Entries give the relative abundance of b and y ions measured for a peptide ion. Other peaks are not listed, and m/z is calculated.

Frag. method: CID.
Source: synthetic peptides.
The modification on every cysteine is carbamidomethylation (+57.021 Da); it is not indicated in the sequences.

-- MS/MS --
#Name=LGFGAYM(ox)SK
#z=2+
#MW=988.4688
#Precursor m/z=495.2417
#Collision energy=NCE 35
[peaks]
147.113 1 (y(1))
171.113 5 (b(2))
234.145 3 (y(2))
272.625 1 (y(4)(2+))
308.144 1 (y(5)(2+))
318.181 9 (b(3))
336.655 1 (y(6)(2+))
375.203 5 (b(4))
381.180 6 (y(3))
410.189 100 (y(7)(2+))
438.700 5 (y(8)(2+))
446.240 13 (b(5))
544.244 34 (y(4))
609.303 3 (b(6))
615.281 19 (y(5))
672.302 61 (y(6))
756.339 3 (b(7))
819.371 22 (y(7))
843.371 3 (b(8))
876.392 18 (y(8))

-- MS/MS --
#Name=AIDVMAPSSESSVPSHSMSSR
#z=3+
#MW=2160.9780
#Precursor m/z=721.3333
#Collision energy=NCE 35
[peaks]
262.151 1 (y(2))
284.131 1 (y(5)(2+))
300.155 8 (b(3))
349.183 1 (y(3))
352.661 1 (y(6)(2+))
396.177 1 (y(7)(2+))
399.224 9 (b(4))
444.703 4 (y(8)(2+))
480.223 1 (y(4))
494.237 1 (y(9)(2+))
530.264 9 (b(5))
537.753 1 (y(10)(2+))
567.255 1 (y(5))
581.269 1 (y(11)(2+))
601.301 18 (b(6))
645.791 1 (y(12)(2+))
689.307 1 (y(13)(2+))
698.354 1 (b(7))
704.314 2 (y(6))
732.823 1 (y(14)(2+))
781.349 99 (y(15)(2+))
785.386 1 (b(8))
791.346 1 (y(7))
816.868 74 (y(16)(2+))
841.888 1 (b(17)(2+))
872.418 1 (b(9))
882.388 100 (y(17)(2+))
888.399 3 (y(8))
931.922 19 (y(18)(2+))
950.924 1 (b(19)(2+))
987.468 1 (y(9))
994.440 1 (b(20)(2+))
1001.461 1 (b(10))
1074.500 1 (y(10))
1161.532 1 (y(11))
1175.525 1 (b(12))
1274.593 1 (b(13))

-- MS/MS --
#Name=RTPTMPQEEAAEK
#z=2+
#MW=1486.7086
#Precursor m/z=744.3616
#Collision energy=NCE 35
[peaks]
258.156 22 (b(2))
276.155 14 (y(2))
342.679 1 (b(6)(2+))
347.193 17 (y(3))
355.209 10 (b(3))
406.708 1 (b(7)(2+))
418.230 40 (y(4))
451.217 1 (y(8)(2+))
456.257 12 (b(4))
471.229 10 (b(8)(2+))
535.750 28 (b(9)(2+))
547.272 26 (y(5))
567.261 1 (y(10)(2+))
571.269 47 (b(10)(2+))
587.297 100 (b(5))
606.788 21 (b(11)(2+))
615.787 5 (y(11)(2+))
666.311 5 (y(12)(2+))
671.309 13 (b(12)(2+))
676.315 9 (y(6))
684.350 5 (b(6))
804.373 2 (y(7))
812.408 25 (b(7))
901.426 82 (y(8))
941.451 53 (b(8))
1032.467 12 (y(9))
1070.494 81 (b(9))
1133.514 2 (y(10))
1141.531 50 (b(10))
1212.568 88 (b(11))
1230.567 24 (y(11))
1331.615 13 (y(12))
1341.610 88 (b(12))

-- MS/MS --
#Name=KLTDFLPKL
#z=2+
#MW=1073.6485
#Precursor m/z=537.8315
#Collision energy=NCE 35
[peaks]
242.186 6 (b(2))
260.197 7 (y(2))
303.168 1 (b(5)(2+))
309.205 1 (y(5)(2+))
343.234 3 (b(3))
357.250 59 (y(3))
359.710 1 (b(6)(2+))
408.237 2 (b(7)(2+))
417.242 1 (y(7)(2+))
458.261 30 (b(4))
470.334 7 (y(4))
472.284 8 (b(8)(2+))
605.329 7 (b(5))
617.402 30 (y(5))
718.413 100 (b(6))
732.429 7 (y(6))
815.466 13 (b(7))
833.477 33 (y(7))
943.561 7 (b(8))
946.561 31 (y(8))

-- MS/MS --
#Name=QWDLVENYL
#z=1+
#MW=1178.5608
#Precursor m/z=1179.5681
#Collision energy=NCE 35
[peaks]
409.208 2 (y(3))
430.172 4 (b(3))
538.251 7 (y(4))
543.256 16 (b(4))
637.319 2 (y(5))
642.325 20 (b(5))
750.403 5 (y(6))
771.367 22 (b(6))
865.430 2 (y(7))
885.410 21 (b(7))
1048.473 100 (b(8))
1051.510 2 (y(8))